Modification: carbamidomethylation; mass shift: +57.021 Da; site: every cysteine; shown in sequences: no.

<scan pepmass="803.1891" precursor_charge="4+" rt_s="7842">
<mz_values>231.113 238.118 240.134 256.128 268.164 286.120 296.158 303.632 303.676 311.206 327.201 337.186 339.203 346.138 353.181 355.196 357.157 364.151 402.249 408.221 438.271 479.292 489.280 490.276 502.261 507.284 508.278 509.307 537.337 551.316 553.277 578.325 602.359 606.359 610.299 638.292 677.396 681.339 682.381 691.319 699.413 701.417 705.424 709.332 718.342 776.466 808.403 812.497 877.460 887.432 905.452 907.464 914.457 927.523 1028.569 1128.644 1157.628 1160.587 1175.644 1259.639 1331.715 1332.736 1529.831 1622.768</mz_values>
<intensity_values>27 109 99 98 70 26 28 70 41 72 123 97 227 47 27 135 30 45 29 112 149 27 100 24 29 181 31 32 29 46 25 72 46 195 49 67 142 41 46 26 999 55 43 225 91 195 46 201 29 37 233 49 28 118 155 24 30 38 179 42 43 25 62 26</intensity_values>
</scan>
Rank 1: VAPAPAAVVPPTGPGMAPVPTGVFTDIPISNIR
Posterior probability: 99%
PTMs: none; Formula: C147H237N37O41S; Precursor error: -1.4 ppm; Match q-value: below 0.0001; Source protein: Dihydrolipoyllysine-residue acetyltransferase component of pyruvate dehydrogenase complex, mitochondrial (DLAT, P10515); Taxon: Homo sapiens; Measured neutral mass: 3208.727 Da; Residues the ladder does not order: V1-P3, P5-A7, P10-G13, P14-V19, P20-T21, G22-V23, N31-R33
Marked peaks: int. PTG-H2O at 238.118, int. APA at 240.134, int. PTG at 256.128, b3 at 268.164, int. PGM at 286.120, int. PPT at 296.158, a4 at 311.206, int. APAP at 337.186, b4 at 339.203, int. FTD-H2O at 346.138, int. PPTG at 353.181, int. VPTG at 355.196, int. PGMA at 357.157, int. FTD at 364.151, y3 at 402.249, int. PAPAA at 408.221, int. PAAVV at 438.271, y4 at 489.280, int. PTGVF at 502.261, int. PVPTGV at 551.316, int. PGMAPV at 553.277, b7 at 578.325, y5 at 602.359, b8 at 677.396, y6-NH3 at 682.381, y6 at 699.413, b9 at 776.466, y7 at 812.497, y8 at 927.523, y9 at 1028.569, b13 at 1128.644, y10-H2O at 1157.628, y23-NH3++ at 1160.587, y10 at 1175.644, y12 at 1331.715, y14 at 1529.831

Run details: The study's record names Caenorhabditis elegans and Homo sapiens. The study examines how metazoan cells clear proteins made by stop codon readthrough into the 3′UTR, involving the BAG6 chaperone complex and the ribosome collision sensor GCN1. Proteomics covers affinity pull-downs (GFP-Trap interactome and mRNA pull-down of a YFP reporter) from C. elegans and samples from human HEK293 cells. The protein sample was treated with trypsin for digestion. Spectra were recorded on Q Exactive HF using HCD fragmentation.